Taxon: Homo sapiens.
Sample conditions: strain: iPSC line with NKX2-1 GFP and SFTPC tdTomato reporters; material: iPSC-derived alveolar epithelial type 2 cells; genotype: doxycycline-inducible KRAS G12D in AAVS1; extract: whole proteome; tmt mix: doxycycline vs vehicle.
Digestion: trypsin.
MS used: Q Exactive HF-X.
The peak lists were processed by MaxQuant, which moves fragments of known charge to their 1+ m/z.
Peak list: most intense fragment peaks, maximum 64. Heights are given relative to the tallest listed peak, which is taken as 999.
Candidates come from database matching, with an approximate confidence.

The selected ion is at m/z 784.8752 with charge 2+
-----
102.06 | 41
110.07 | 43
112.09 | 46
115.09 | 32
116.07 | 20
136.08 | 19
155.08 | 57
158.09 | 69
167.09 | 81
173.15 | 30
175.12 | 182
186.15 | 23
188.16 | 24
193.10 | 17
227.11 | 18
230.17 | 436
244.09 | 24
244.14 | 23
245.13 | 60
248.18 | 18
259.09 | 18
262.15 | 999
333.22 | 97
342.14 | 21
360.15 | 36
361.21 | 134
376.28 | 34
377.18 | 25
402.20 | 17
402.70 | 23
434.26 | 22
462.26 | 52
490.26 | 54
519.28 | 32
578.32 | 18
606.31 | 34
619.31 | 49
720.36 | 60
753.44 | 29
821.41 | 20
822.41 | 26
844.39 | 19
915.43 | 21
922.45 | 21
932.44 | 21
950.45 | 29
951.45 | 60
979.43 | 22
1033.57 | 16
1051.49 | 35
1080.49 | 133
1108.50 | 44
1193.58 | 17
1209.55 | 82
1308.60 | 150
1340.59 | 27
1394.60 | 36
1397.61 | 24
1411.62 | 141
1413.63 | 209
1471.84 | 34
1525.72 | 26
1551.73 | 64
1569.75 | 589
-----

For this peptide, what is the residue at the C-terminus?
Arginine, written R.

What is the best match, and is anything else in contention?
[TMT6plex]-MTGSNTEEIDSR
Probability correct: 99%

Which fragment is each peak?
175.12: y1, 262.15: y2, 377.18: y3, 490.26: y4, 619.31: y5, 361.21: b1, 462.26: b2, 519.28: b3, 606.31: b4, 720.36: b5, 821.41: b6, 950.45: b7, 158.09: y1-NH3, 244.14: y2-H2O, 245.13: y2-NH3, 360.15: y3-NH3, 932.44: b7-H2O, 333.22: a1, 434.26: a2, 578.32: a4, 922.45: a7, 259.09: int. EE, 102.06: imm(E), 112.09: imm(R-NH3), 230.17: tag ion

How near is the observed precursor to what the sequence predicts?
The calculated value is m/z 784.8748, and the resulting error is +0.5 ppm.

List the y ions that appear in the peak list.
y1, y2, y3, y4 and y5.

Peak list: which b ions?
b1, b2, b3, b4, b5, b6 and b7.